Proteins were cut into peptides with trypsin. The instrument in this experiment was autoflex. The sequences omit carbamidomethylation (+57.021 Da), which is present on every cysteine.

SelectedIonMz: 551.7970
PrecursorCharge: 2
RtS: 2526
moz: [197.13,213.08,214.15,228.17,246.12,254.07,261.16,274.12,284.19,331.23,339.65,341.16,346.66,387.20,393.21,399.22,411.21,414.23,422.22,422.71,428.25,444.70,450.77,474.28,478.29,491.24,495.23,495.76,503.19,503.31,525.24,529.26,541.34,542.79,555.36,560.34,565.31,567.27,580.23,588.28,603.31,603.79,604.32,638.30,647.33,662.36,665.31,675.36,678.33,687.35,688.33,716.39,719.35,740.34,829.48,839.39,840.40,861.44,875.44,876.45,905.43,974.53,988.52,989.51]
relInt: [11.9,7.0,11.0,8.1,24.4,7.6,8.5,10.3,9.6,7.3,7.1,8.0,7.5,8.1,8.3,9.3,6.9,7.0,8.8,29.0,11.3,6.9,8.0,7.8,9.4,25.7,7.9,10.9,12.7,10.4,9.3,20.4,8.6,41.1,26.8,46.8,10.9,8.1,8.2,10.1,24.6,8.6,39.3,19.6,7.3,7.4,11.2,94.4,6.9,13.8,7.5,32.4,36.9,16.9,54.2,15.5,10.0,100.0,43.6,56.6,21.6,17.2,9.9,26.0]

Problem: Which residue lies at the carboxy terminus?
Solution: K, lysine.

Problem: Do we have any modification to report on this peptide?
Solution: No, none to report.

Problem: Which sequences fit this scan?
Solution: ICILDGGINK
Certainty: 0.99
Alternative assignments: none

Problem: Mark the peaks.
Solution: 246.12 = a2, 261.16 = y2, 274.12 = b2, 387.20 = b3, 414.23 = y4-NH3, 542.79 = precursor-H2O++, 603.31 = y6, 716.39 = y7, 829.48 = y8, 989.51 = y9

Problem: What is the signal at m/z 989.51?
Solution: m/z 989.51 is labelled y9, which refers to the last 9 residues (CILDGGINK), charge 1+.

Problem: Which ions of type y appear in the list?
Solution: y2, y6, y7, y8 and y9.